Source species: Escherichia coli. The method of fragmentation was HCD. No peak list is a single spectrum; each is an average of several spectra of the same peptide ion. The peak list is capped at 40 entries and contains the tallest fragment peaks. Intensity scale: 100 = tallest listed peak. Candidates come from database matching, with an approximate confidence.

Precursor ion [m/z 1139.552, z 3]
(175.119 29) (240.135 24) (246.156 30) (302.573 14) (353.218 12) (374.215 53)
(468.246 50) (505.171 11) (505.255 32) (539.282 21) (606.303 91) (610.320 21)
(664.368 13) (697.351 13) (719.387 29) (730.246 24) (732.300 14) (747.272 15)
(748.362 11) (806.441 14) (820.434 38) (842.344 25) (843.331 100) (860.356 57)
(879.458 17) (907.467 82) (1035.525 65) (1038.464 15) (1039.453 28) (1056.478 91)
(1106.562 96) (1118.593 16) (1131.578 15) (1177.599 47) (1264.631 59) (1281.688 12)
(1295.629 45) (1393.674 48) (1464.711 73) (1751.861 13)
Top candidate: QSC[Carbamidomethyl]EQNLPVPAALDAASSIAESAAQSTITMQAR (0.99)
Modified residues: carbamidomethylation on C3 | Calculated monoisotopic mass: 3415.6348 Da | Matched intensity: 86% | Cleavages seen: 19 of 32 | Order not shown by the fragments: Q1-E4, Q5-N6, P8-V9, P10-A16, S17-I19
Marked peaks:
  175.119 y1+
  240.135 int(PAA)
  246.156 y2+
  353.218 int(PAAL)
  374.215 y3+
  468.246 int(PAALD)
  505.171 b4+
  505.255 y4+
  539.282 int(PAALDA)
  606.303 y5+
  719.387 y6+
  730.246 b6-NH3+
  747.272 b6+
  820.434 y7+
  842.344 b7-H2O+
  843.331 b7-NH3+
  860.356 b7+
  907.467 y8+
  1035.525 y9+
  1038.464 b9-H2O+
  1039.453 b9-NH3+
  1056.478 b9+
  1106.562 y10+
  1177.599 y11+
  1264.631 y12+
  1393.674 y13+
  1464.711 y14+
  1751.861 y17+